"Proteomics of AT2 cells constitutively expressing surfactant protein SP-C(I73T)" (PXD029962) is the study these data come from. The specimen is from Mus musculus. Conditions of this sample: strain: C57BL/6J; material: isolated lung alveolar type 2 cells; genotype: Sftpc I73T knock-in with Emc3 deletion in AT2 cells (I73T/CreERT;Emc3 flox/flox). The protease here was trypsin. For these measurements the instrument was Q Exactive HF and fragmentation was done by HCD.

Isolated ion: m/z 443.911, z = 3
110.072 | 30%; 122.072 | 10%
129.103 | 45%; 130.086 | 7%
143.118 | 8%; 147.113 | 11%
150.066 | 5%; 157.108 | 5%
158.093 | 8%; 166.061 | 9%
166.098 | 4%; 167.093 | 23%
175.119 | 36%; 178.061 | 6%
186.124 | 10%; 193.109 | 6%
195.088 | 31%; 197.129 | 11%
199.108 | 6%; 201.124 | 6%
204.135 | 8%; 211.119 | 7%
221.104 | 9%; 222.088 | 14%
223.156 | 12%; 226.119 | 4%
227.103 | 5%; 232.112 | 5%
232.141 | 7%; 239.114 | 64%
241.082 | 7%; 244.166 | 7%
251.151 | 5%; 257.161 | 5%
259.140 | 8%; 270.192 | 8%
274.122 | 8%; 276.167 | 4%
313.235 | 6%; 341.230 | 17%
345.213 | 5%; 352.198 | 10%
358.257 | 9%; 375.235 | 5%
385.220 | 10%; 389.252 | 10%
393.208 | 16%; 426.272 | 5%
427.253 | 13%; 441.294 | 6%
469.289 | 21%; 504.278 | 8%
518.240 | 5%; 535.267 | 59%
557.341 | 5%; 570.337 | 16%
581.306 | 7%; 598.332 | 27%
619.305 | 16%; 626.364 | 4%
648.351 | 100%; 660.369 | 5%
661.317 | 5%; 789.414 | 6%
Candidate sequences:
- RLAQELDDGKGK | firm
Mods: none
Monoisotopic mass: 1328.7048 Da
Measured neutral mass: 1328.711 Da
What each peak is: 129.103 y_1-H2O, 130.086 y_1-NH3, 147.113 y_1, 186.124 y_2-H2O, 204.135 y_2, 270.192 b_2, 313.235 a_3, 341.230 b_3, 389.252 y_4, 441.294 a_4, 469.289 b_4, 504.278 y_5, 570.337 a_5, 581.306 b_5-NH3, 598.332 b_5, 619.305 y_6